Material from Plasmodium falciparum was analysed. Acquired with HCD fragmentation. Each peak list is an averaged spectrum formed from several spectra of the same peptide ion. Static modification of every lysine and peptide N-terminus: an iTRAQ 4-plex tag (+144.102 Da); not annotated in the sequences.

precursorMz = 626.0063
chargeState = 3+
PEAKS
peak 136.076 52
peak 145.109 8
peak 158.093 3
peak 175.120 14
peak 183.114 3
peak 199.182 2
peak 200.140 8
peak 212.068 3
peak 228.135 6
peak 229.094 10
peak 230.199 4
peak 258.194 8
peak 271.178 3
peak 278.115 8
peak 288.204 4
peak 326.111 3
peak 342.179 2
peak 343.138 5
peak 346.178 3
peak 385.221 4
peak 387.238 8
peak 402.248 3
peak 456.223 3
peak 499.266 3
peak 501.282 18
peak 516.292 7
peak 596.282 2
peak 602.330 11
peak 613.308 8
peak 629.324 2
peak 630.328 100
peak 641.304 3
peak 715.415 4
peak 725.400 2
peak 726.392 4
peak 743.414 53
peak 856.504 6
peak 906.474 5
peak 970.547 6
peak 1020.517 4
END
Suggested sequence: IENELYNLINNNIR
Assignment confidence: 0.99
Could also be: none in contention
Chemical formula: C79[13C]3H134N23[15N]O26
Monoisotopic mass: 1874.9972 Da
Matched intensity: 92%
Bonds covered: 11 of 13
Peak annotations: [(136.076, "Imm-Y"), (145.109, "cleaved tag"), (158.093, "y1-NH3"), (175.120, "y1"), (200.140, "NL-CO internal"), (228.135, "NL internal"), (229.094, "NN internal"), (230.199, "a1"), (258.194, "b1"), (271.178, "y2-NH3"), (278.115, "YN internal"), (288.204, "y2"), (342.179, "INN internal"), (343.138, "NNN internal"), (385.221, "y3-NH3"), (387.238, "b2"), (402.248, "y3"), (456.223, "INNN internal"), (499.266, "y4-NH3"), (501.282, "b3"), (516.292, "y4"), (602.330, "a4"), (630.328, "b4"), (715.415, "a5"), (725.400, "b5-H2O"), (743.414, "b5"), (856.504, "y7"), (906.474, "b6"), (970.547, "y8"), (1020.517, "b7")]